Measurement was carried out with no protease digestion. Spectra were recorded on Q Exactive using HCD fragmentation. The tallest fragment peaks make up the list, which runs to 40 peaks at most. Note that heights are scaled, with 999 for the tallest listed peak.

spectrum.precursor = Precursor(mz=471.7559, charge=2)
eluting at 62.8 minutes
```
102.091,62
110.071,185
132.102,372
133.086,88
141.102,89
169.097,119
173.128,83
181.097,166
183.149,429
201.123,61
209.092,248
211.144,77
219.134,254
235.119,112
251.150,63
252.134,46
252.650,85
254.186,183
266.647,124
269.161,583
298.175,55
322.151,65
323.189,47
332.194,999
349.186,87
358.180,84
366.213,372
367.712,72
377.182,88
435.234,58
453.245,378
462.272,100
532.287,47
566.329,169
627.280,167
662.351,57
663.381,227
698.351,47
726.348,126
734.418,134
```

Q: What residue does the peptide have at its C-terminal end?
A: Leucine or isoleucine, symbol L/I.

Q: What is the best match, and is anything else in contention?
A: (-17.03)-QPAPISPHL, probability 99%

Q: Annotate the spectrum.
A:
m/z 110.071: H immonium
m/z 132.102: y1
m/z 141.102: int. PA-28
m/z 169.097: int. PA
m/z 173.128: int. IS-28
m/z 181.097: a2
m/z 183.149: int. PI-28
m/z 201.123: int. IS
m/z 209.092: b2
m/z 211.144: int. PI
m/z 235.119: int. PH
m/z 251.150: y2-18
m/z 252.134: a3
m/z 269.161: y2
m/z 298.175: int. PIS
m/z 322.151: int. SPH
m/z 323.189: y6-18^2
m/z 332.194: y6^2
m/z 349.186: a4
m/z 366.213: y3
m/z 367.712: y7^2
m/z 377.182: b4
m/z 435.234: y4-18
m/z 453.245: y4
m/z 532.287: int. PISPH
m/z 566.329: y5
m/z 663.381: y6
m/z 734.418: y7

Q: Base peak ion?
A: m/z 332.194 = y6^2; the last 6 residues (PISPHL), charge 2+.

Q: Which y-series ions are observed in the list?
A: y1, y2, y3, y4, y5, y6 and y7.

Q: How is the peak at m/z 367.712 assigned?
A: The peak at m/z 367.712 is the ion y7^2, which here means the last 7 residues (APISPHL), charge 2+.

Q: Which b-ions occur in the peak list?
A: b2 and b4.